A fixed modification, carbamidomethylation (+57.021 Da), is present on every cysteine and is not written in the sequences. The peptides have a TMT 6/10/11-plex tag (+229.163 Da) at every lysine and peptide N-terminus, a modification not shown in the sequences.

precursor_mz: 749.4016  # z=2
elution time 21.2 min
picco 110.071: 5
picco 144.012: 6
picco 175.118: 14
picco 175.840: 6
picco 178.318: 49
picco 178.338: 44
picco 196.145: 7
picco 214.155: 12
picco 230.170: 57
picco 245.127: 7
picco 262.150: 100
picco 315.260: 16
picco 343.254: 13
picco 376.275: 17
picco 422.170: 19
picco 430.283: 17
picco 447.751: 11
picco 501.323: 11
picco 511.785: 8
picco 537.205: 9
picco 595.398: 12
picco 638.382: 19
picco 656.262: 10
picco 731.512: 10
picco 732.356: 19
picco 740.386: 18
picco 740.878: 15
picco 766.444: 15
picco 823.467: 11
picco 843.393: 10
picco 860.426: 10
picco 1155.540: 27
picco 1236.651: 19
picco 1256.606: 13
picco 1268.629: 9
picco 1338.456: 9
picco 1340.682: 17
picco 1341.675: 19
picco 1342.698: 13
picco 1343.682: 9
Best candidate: ISAHQGAQVDSR (0.99)
Mass error: -0.8 ppm; Intensity explained: 59%; Bonds covered: 10 of 11; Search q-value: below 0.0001; From protein: Tight junction protein ZO-3 (TJP3, O95049); Precursor neutral mass: 1496.789 Da
Ion assignments:
110.071,immonium H
175.118,y1
230.170,whole tag
245.127,y2-NH3
262.150,y2
315.260,a1
343.254,b1
430.283,b2
447.751,b7 2+
501.323,b3
511.785,b8 2+
638.382,b4
732.356,y7
740.386,prec-H2O 2+
740.878,prec-NH3 2+
766.444,b5
823.467,b6
843.393,y8-NH3
860.426,y8
1155.540,y11
1236.651,b10

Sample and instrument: organism=Homo sapiens. Recorded for this sample: material: cultured cells. The proteins had been digested by trypsin. Acquired on Orbitrap Fusion Lumos with HCD.